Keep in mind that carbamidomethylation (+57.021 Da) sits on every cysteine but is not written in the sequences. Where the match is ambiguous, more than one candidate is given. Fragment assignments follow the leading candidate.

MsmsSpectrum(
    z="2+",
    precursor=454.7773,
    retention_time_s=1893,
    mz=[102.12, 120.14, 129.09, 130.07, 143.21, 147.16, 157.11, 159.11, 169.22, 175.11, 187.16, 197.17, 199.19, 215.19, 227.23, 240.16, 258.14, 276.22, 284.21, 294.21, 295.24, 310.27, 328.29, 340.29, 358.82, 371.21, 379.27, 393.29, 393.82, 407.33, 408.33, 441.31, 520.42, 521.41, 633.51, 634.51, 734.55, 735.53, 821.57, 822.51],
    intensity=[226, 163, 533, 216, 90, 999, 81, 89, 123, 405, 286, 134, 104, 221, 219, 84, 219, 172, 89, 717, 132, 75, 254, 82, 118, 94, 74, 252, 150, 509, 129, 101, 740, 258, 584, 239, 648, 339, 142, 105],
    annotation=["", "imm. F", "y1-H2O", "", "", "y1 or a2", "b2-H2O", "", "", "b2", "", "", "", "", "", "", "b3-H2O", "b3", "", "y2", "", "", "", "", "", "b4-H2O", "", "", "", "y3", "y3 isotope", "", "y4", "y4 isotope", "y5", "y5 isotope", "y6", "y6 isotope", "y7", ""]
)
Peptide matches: {"SSTLLLFK": "99%"}
PTMs: none; Chemical formula: C43H73N9O12; Calculated monoisotopic mass: 907.5379 Da; Intensity explained: 68%; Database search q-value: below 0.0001; Protein: 1-(5-phosphoribosyl)-5-amino-4-imidazole-carboxylate (AIR) carboxylase (Nmar_0337, A9A449); Precursor neutral mass: 907.540 Da

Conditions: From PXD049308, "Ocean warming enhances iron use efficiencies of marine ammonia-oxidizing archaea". Sample origin: Nitrosopumilus maritimus SCM1. Experimental condition: strain: SCM1; material: whole cells; medium: trace metal clean medium with 1 mM ammonia. Enzyme: trypsin. Spectrometer: Orbitrap Fusion. Fragment tolerance: 0.5 m/z.